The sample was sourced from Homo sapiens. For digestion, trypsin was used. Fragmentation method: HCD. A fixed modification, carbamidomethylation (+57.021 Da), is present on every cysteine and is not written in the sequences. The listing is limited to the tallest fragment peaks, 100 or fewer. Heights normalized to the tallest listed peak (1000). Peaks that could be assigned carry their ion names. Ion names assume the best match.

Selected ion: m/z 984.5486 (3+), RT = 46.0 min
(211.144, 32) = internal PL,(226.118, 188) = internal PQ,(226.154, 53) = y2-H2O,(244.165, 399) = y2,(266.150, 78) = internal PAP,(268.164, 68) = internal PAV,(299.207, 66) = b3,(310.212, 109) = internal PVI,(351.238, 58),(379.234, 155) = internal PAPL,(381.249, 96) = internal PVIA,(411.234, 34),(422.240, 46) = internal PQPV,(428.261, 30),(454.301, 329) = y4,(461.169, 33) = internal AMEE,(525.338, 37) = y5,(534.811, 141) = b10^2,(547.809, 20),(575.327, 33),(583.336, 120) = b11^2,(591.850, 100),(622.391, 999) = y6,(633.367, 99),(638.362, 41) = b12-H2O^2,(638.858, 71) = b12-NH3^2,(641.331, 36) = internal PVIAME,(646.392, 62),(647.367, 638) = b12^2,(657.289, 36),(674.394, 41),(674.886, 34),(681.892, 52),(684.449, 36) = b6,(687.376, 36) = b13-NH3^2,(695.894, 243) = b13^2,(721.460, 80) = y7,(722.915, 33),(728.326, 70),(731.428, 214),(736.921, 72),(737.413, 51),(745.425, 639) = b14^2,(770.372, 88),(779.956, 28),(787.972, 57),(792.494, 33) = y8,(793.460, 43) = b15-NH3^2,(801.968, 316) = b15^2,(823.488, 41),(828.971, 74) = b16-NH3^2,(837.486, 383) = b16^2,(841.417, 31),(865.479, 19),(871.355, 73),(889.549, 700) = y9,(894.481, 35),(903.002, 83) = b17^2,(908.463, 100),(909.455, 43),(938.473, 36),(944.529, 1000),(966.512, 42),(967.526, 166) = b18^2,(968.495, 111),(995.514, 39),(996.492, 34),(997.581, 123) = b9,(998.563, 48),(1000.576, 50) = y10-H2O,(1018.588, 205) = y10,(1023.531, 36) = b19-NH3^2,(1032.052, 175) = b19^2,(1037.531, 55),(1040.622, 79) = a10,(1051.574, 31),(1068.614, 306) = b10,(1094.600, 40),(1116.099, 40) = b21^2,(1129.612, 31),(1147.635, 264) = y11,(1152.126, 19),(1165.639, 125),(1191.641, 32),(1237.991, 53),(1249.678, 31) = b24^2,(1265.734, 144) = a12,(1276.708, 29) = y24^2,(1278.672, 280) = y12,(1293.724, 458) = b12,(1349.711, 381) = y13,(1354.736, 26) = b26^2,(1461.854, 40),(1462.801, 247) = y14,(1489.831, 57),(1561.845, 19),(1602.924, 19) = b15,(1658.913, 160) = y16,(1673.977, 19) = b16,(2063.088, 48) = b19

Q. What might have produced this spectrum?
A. KAVTKRSPEAPQPVIAMEEPAVPAPLPK [very strong]

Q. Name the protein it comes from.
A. Hematopoietic lineage cell-specific protein (HCLS1, P14317), residues 269 to 296.

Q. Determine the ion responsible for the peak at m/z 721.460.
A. The signal at m/z 721.460 corresponds to y7, namely the last 7 residues (VPAPLPK), charge 1+.